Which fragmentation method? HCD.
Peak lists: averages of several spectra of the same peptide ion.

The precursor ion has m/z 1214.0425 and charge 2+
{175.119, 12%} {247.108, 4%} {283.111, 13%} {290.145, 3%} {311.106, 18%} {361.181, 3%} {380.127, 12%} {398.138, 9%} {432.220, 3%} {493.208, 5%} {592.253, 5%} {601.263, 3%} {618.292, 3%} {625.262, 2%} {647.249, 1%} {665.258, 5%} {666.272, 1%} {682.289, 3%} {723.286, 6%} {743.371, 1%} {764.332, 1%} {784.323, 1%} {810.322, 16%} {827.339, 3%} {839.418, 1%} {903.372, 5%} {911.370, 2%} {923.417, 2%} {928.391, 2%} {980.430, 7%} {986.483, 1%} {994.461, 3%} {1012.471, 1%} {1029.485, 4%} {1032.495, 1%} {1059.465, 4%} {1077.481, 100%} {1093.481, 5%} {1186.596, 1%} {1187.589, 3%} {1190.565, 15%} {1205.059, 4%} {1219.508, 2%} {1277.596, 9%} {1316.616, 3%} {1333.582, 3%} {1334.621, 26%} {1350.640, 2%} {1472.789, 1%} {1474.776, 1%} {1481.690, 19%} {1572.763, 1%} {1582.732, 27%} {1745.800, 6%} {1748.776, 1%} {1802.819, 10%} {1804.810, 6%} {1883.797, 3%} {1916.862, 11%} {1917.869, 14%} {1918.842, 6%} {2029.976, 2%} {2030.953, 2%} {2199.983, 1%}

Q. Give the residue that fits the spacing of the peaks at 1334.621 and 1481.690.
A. The residue mass of phenylalanine (F) is 147.068, which matches the gap of 147.069.

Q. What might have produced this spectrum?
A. M[Oxidation]YSINGYTFGSLPGLSMC[Carbamidomethyl]AADR
Confidence in the match: secure, 99%

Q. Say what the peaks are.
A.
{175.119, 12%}[y(1)] {247.108, 4%}[b(2)-CH4SO] {283.111, 13%}[a(2)] {290.145, 3%}[y(2)] {311.106, 18%}[b(2)] {361.181, 3%}[y(3)] {380.127, 12%}[b(3)-H2O] {398.138, 9%}[b(3)] {432.220, 3%}[y(4)] {493.208, 5%}[b(4)-H2O] {592.253, 5%}[y(5)] {601.263, 3%}[none] {618.292, 3%}[b(6)-CH4SO] {625.262, 2%}[b(5)] {647.249, 1%}[none] {665.258, 5%}[b(6)-NH3] {666.272, 1%}[b(6)-NH3 13C] {682.289, 3%}[b(6)] {723.286, 6%}[y(6)] {743.371, 1%}[none] {764.332, 1%}[none] {784.323, 1%}[none] {810.322, 16%}[y(7)] {827.339, 3%}[b(7)-H2O] {839.418, 1%}[none] {903.372, 5%}[none] {911.370, 2%}[none] {923.417, 2%}[y(8)] {928.391, 2%}[b(8)-H2O] {980.430, 7%}[y(9)] {986.483, 1%}[none] {994.461, 3%}[none] {1012.471, 1%}[none] {1029.485, 4%}[none] {1032.495, 1%}[none] {1059.465, 4%}[y(10)-H2O] {1077.481, 100%}[y(10)] {1093.481, 5%}[none] {1186.596, 1%}[none] {1187.589, 3%}[none] {1190.565, 15%}[y(11)] {1205.059, 4%}[none] {1219.508, 2%}[b(11)-H2O] {1277.596, 9%}[y(12)] {1316.616, 3%}[y(13)-H2O] {1333.582, 3%}[b(12)-NH3] {1334.621, 26%}[y(13)] {1350.640, 2%}[none] {1472.789, 1%}[none] {1474.776, 1%}[none] {1481.690, 19%}[y(14)] {1572.763, 1%}[none] {1582.732, 27%}[y(15)] {1745.800, 6%}[y(16)] {1748.776, 1%}[none] {1802.819, 10%}[y(17)] {1804.810, 6%}[none] {1883.797, 3%}[none] {1916.862, 11%}[y(18)] {1917.869, 14%}[y(18) 13C] {1918.842, 6%}[y(18) 13C2] {2029.976, 2%}[none] {2030.953, 2%}[none] {2199.983, 1%}[none]